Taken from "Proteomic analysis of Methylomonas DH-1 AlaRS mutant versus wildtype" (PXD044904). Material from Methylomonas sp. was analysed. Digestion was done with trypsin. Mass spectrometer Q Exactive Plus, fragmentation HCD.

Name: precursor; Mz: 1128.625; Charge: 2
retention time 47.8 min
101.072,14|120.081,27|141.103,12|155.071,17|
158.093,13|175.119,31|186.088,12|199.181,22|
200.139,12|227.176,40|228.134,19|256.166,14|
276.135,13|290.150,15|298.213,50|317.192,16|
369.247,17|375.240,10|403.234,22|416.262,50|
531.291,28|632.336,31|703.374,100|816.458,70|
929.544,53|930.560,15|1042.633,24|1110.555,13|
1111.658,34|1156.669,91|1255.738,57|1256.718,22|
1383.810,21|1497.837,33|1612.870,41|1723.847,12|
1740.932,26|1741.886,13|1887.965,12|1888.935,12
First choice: LLAAFQDNQVNLLIATDVAAR
Conf.: 99%
Alternatives: none
PTMs: none; Chemical formula: C100H166N28O31; Theoretical neutral mass: 2255.2274 Da; Bond coverage: 18 of 20; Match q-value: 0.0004
Labelled peaks:
101.072,14 (imm(Q))|120.081,27 (imm(F))|141.103,12 (unknown)|155.071,17 (unknown)|
158.093,13 (y1-NH3)|175.119,31 (y1)|186.088,12 (unknown)|199.181,22 (a2)|
200.139,12 (internal QV-CO)|227.176,40 (b2)|228.134,19 (internal QV)|256.166,14 (internal LAA)|
276.135,13 (internal FQ)|290.150,15 (internal AAF)|298.213,50 (b3)|317.192,16 (y3)|
369.247,17 (b4)|375.240,10 (unknown)|403.234,22 (internal LAAF)|416.262,50 (y4)|
531.291,28 (y5)|632.336,31 (y6)|703.374,100 (y7)|816.458,70 (y8)|
929.544,53 (y9)|930.560,15 (unknown)|1042.633,24 (y10)|1110.555,13 (unknown)|
1111.658,34 (unknown)|1156.669,91 (y11)|1255.738,57 (y12)|1256.718,22 (unknown)|
1383.810,21 (y13)|1497.837,33 (y14)|1612.870,41 (y15)|1723.847,12 (unknown)|
1740.932,26 (y16)|1741.886,13 (unknown)|1887.965,12 (unknown)|1888.935,12 (unknown)